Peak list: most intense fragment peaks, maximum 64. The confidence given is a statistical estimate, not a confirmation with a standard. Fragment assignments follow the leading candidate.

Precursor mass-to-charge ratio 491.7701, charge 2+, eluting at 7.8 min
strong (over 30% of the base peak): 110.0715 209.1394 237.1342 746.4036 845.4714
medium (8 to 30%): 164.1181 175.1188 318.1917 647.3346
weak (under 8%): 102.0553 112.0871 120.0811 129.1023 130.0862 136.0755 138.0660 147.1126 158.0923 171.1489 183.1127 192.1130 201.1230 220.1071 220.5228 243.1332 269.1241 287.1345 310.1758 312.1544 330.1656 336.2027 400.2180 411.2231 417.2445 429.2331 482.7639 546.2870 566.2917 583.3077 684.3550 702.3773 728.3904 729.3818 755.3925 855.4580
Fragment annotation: nothing assigned
Rank 1: no peptide assigned
Observed mass: 981.526 Da

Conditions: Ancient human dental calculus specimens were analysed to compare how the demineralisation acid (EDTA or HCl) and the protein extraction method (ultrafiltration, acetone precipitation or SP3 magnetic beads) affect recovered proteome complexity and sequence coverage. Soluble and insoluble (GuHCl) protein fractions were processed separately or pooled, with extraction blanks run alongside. Proteolysis was carried out with trypsin.